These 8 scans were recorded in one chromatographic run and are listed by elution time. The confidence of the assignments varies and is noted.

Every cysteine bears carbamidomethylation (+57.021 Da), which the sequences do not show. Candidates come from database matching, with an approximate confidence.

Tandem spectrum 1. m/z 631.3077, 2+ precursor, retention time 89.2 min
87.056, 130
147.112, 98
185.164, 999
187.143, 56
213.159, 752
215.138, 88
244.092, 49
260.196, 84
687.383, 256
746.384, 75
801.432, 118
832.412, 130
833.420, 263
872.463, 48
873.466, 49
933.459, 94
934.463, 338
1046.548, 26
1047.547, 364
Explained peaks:
147.112 → y1
260.196 → y2
687.383 → y6
801.432 → y7
872.463 → y8
87.056 → imm N
873.466 → y8 M+1
Interpretation: GSNEANPMAQLK isolated at M+2
Chance of being right: 0.90
Other candidates: none close

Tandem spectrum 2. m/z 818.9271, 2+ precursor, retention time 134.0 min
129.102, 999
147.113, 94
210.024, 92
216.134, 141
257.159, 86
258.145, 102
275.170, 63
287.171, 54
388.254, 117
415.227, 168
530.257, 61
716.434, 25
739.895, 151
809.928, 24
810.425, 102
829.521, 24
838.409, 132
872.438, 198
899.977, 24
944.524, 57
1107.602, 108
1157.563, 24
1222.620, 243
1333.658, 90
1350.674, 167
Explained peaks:
147.113 → y1
275.170 → y2
388.254 → y3
716.434 → y6
829.521 → y7
944.524 → y8
1107.602 → y9
1222.620 → y10
1350.674 → y11
739.895 → y12^2
287.171 → b3
415.227 → b4
530.257 → b5
129.102 → y1-H2O
257.159 → y2-H2O
258.145 → y2-NH3
1333.658 → y11-NH3
809.928 → parent-H2O^2
810.425 → parent-NH3^2
216.134 → internal SK
Interpretation: ASKQDYDLNTLLQK
Chance of being right: 0.99
Other candidates: none close

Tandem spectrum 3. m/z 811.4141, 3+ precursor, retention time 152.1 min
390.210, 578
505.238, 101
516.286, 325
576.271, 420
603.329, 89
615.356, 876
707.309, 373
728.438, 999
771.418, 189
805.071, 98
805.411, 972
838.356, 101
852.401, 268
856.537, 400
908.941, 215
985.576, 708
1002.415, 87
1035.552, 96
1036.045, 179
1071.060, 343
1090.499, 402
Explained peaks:
505.238 → y4
576.271 → y5
1090.499 → y9
390.210 → b3
603.329 → b5
771.418 → b7
805.071 → parent-NH3^3
805.411 → parent-NH3^3 M+1
Interpretation: NFKVNPAIQQTVTFEHADGWK isolated at M+2
Chance of being right: 0.90
Other candidates: none close

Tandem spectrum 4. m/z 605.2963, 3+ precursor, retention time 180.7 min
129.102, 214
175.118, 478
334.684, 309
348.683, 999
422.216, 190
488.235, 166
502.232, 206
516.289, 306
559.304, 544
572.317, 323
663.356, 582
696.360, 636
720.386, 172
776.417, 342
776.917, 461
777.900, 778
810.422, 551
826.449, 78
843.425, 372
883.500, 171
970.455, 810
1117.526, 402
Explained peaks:
175.118 → y1
516.289 → y5
663.356 → y6
810.422 → y7
970.455 → y8
1117.526 → y9
559.304 → b5
696.360 → b6
348.683 → b6^2
843.425 → b7
422.216 → b7^2
502.232 → b8^2
Interpretation: RGLMTHFCFFNLGGR isolated at M+1
Chance of being right: 0.99
Other candidates: none close

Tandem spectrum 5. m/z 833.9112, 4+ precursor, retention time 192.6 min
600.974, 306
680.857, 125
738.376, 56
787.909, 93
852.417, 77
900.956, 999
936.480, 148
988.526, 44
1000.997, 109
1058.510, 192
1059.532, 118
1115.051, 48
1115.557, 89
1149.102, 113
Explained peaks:
680.857 → y12^2
738.376 → y13^2
787.909 → y14^2
900.956 → y16^2
600.974 → y16^3
936.480 → y17^2
1000.997 → y18^2
1058.510 → y19^2
1115.051 → y20^2
1115.557 → y20^2 M+1
Interpretation: GLAGAESIFEQLDEAPEVDTGTVEKERVEGR isolated at M+1
Chance of being right: 0.55
Other candidates: GLAGAESIFEQLDEAPEVDTGTIEKDRVEGR isolated at M+1 (prob. 0.30)

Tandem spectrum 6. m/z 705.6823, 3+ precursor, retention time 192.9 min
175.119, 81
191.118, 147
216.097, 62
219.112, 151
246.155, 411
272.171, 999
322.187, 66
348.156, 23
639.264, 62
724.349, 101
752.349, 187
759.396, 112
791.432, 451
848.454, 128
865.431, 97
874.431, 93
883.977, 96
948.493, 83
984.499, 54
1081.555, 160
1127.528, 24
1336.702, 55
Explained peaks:
175.119 → y1
272.171 → y2
759.396 → y7
874.431 → y8
639.264 → b5
752.349 → b6
865.431 → b7
1127.528 → b9
Interpretation: MHQQNILFDLDGTLTDPR isolated at M+1
Chance of being right: 0.90
Other candidates: none close

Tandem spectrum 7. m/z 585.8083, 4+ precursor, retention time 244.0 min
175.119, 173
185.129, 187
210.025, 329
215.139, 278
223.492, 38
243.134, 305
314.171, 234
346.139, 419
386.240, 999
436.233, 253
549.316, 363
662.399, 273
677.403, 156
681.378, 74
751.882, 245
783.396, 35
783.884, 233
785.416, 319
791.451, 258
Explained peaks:
175.119 → y1
436.233 → y3
549.316 → y4
662.399 → y5
791.451 → y6
314.171 → internal ALE
Interpretation: YNLEGSVVASAQGSALELINFR isolated at M+2
Chance of being right: 0.50
Other candidates: YSLEGSVIATAQGSALELINFR isolated at M+1 (prob. 0.05)

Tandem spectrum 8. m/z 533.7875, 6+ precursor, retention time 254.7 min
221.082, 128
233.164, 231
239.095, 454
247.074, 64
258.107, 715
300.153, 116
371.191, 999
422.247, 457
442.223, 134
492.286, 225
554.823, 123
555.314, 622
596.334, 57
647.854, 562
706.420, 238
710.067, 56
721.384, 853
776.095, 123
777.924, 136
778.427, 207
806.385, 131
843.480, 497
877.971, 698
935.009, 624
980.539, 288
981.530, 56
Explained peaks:
492.286 → y4
706.420 → y6
843.480 → y7
422.247 → y7^2
980.539 → y8
554.823 → y9^2
647.854 → y11^2
721.384 → y12^2
777.924 → y13^2
877.971 → y15^2
300.153 → b3
371.191 → b4
555.314 → b6
247.074 → internal MD
258.107 → internal GEA
778.427 → y13^2 M+1
Interpretation: LGEALAMDATVEKIAELFADKHHTLFLGR isolated at M+1
Chance of being right: 0.85
Other candidates: none close

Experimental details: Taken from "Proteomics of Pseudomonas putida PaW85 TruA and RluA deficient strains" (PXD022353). The specimen is from Pseudomonas putida KT2440. Experimental condition: strain: PaW85 (KT2440 isogenic); material: whole cells; genotype: truA deletion; medium: M9 glucose + casamino acids; time: mid-log phase. The digestion used trypsin. The peptides were measured on LTQ Orbitrap XL.